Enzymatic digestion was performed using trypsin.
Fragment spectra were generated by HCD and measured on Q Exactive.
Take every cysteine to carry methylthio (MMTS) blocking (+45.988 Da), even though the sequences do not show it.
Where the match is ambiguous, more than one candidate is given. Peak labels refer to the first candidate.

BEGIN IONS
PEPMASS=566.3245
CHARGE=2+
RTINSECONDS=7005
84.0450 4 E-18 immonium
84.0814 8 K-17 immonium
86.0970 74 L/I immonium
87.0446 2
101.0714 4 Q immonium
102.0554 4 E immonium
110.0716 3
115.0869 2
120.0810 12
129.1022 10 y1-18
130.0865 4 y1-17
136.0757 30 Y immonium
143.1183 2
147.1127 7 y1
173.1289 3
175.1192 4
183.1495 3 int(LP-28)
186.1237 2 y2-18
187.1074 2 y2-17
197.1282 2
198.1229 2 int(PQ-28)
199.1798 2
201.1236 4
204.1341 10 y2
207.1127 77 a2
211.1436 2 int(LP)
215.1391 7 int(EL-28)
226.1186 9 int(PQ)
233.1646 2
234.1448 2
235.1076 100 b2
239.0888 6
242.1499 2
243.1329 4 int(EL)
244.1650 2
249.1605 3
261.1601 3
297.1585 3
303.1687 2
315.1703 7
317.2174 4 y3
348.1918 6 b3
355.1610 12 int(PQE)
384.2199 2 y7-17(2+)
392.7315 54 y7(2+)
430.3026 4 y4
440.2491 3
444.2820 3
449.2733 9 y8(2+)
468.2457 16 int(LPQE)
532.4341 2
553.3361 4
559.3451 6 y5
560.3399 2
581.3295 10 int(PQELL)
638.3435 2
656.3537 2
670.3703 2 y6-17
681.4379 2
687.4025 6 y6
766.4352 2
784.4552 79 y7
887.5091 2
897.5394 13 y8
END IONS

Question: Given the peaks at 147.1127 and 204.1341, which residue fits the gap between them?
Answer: A residue mass of 57.0215, that of glycine (G), matches the observed gap of 57.0214.

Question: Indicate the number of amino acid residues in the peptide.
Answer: The peptide is 10 residues long.

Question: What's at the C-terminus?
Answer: Lysine [K].

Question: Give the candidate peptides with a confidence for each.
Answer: AYLPQELLGK
Posterior probability: 0.99